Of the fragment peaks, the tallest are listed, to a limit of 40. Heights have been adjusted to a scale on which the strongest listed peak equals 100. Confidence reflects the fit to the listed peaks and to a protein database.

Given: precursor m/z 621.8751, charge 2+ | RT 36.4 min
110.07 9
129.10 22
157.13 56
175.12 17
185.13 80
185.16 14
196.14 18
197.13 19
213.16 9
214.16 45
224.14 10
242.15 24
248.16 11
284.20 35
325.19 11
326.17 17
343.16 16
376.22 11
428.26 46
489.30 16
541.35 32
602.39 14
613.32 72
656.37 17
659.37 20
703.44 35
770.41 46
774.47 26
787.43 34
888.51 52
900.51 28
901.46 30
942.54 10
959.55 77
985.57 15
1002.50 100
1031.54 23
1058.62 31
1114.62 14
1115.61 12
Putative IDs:
1) ALVANATLLQTK (prob. 0.99)
Modified residues: none
Monoisotopic mass: 1241.7343 Da
Share of listed intensity explained: 40%
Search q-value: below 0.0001
Residues whose order the peaks leave open: A1-L2, T11-K12
Annotation: 129.10 y1-H2O, 157.13 a2, 185.13 b2, 248.16 y2, 284.20 b3, 376.22 y3, 489.30 y4, 602.39 y5, 703.44 y6, 774.47 y7, 888.51 y8, 959.55 y9, 1058.62 y10
Likely interfering peptide: QITMNDLPVGR, charge 2, m/z 622.33; its peaks: 175.12 y1, 242.15 b2, 428.26 y4, 541.35 y5, 656.37 y6, 770.41 y7, 1002.50 y9

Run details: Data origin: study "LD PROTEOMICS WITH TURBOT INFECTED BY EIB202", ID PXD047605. Material from Scophthalmus maximus was analysed. Turbot were injected intraperitoneally with PBS, live Edwardsiella piscicida EIB202, or inactivated EIB202 to test how immune stimulation changes the liver lipid droplet proteome. Liver lipid droplets were isolated 48 hours after injection and analysed by label-free quantitative proteomics. Conditions of this sample: material: liver lipid droplets; time: 48 hours post-injection; treatment: PBS injection (control). Protein digestion was performed with trypsin. How were the spectra acquired? On Q Exactive HF, using HCD.